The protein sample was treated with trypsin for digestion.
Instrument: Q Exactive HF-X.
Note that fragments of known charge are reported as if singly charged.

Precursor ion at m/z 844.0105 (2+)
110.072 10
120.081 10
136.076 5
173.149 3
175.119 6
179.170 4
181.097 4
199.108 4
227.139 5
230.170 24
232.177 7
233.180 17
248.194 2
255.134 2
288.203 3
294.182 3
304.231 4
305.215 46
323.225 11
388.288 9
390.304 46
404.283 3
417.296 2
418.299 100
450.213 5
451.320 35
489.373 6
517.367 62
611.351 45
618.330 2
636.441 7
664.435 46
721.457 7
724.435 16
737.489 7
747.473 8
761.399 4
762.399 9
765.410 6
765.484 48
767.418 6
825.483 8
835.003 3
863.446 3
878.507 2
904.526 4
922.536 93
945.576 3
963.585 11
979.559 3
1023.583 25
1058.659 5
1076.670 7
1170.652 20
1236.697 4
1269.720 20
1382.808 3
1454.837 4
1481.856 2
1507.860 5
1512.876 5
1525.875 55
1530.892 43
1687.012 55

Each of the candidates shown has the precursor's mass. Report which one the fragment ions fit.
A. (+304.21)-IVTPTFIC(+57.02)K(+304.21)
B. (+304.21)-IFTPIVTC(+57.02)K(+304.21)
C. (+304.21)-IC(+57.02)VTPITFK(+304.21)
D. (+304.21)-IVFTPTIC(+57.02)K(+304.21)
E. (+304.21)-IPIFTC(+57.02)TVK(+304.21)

(+304.21)-IVFTPTIC(+57.02)K(+304.21), choice D. In terms of matched b and y ions, the counts are 10 for A, 6 for B, 4 for C, 15 for D and 4 for E.

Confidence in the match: 0.99
Peak labels: b1 418.299 | y5 922.536 | b2 517.367 | precursor 1687.012 | b4 765.484 | b3 664.435 | a1 390.304 | intact tag 305.215 | y2 611.351 | y1 451.320 | y6 1023.583 | y7 1170.652 | y8 1269.720 | y3 724.435 | b6 963.585 | F immonium 120.081 | y4 825.483 | b4-18 747.473 | a3 636.441 | a4 737.489 | b7 1076.670 | a2 489.373 | b7-18 1058.659 | TP internal 199.108 | y5-18 904.526 | b8 1236.697 | TP-18 internal 181.097 | precursor-18^2 835.003 | b6-18 945.576